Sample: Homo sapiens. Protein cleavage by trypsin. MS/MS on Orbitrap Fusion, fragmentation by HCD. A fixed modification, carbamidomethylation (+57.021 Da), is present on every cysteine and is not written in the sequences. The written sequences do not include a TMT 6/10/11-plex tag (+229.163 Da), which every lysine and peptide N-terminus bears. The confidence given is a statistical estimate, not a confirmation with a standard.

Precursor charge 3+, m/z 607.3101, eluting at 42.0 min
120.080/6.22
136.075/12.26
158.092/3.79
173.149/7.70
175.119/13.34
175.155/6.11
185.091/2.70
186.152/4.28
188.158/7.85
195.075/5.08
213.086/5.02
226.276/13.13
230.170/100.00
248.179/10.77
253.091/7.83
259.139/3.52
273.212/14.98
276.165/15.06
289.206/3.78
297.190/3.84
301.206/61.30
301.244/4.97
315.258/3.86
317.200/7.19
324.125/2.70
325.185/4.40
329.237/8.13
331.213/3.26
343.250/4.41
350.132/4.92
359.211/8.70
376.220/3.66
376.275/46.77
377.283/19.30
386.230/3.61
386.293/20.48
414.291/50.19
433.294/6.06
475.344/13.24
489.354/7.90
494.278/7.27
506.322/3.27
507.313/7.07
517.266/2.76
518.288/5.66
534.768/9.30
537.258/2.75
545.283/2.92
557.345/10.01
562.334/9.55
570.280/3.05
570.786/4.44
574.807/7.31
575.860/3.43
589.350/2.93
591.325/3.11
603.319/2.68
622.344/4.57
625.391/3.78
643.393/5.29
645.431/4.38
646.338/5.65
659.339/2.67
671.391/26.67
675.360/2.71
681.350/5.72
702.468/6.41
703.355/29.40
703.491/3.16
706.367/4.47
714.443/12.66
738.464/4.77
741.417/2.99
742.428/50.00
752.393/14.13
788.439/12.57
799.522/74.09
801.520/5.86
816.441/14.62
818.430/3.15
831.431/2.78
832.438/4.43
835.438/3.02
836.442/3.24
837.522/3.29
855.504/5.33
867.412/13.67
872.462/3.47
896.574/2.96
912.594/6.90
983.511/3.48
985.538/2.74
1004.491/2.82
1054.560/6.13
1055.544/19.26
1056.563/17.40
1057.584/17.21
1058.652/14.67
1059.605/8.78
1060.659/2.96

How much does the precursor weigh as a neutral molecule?
Using (m/z − 1.00728) × 3, the mass is 1818.908 Da.

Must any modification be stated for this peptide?
The answer is no.

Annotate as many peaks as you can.
y1 +R = 175.119, y2 +T = 276.165, y4 +LE = 518.288, y5 +Y = 681.350, y6 +A = 752.393, y7 +D = 867.412, y8 +H = 1004.491, b1 +E = 359.211, b2 +W = 545.283, b3 +T = 646.338, b4 +G = 703.355, b5 +L = 816.441, b7 2+ +HD = 534.768, b8 2+ +A = 570.280, y1-NH3 = 158.092, y2-NH3 = 259.139, a1 = 331.213, a4 = 675.360, Imm-Y = 136.075, whole tag = 230.170

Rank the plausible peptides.
#1 EWTGLHDAYLETR: 99%

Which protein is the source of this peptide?
Sphingomyelin phosphodiesterase 2 (SMPD2, O60906), residues 193 to 205.

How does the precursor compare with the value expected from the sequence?
The m/z calculates to 607.3107, so the error is -1.0 ppm.